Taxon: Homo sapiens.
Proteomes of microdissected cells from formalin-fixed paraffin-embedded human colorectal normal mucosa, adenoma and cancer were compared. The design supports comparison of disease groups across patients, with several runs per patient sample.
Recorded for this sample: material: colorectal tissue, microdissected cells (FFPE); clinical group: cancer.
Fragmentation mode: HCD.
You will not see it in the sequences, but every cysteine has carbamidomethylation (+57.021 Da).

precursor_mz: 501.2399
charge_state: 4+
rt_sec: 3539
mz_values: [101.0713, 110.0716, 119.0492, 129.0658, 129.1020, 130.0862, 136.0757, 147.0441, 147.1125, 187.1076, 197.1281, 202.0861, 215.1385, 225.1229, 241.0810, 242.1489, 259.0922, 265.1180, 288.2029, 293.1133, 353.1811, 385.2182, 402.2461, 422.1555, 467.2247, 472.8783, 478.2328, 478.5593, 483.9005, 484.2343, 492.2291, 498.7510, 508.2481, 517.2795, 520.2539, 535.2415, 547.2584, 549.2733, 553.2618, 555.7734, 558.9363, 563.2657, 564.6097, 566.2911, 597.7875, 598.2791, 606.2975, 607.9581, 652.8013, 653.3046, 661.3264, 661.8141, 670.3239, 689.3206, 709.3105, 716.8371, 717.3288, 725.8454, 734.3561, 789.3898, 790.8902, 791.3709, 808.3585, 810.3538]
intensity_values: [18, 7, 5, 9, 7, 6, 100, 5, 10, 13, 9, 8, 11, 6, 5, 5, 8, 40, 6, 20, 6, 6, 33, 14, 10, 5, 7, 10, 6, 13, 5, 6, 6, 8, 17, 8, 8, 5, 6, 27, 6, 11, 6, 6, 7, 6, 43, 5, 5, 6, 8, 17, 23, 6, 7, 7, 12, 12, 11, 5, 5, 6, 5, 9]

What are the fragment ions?
402.2461	y3
689.3206	y6
520.2539	y9²⁺
555.7734	y10²⁺
606.2975	y11²⁺
670.3239	y12²⁺
734.3561	y13²⁺
293.1133	b2
422.1555	b3
535.2415	b4
385.2182	y3-NH3
547.2584	y10-NH3²⁺
597.7875	y11-NH3²⁺
661.3264	y12-H2O²⁺
661.8141	y12-NH3²⁺
725.8454	y13-NH3²⁺
265.1180	a2
129.0658	int(AG)
241.0810	int(EE-H2O)
242.1489	int(LQ)
259.0922	int(EE)
101.0713	Q immonium
110.0716	H immonium
136.0757	Y immonium

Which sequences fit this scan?
1) YEELQQTAGRHGDDLRN, probability 99%

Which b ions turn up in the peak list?
b2, b3 and b4.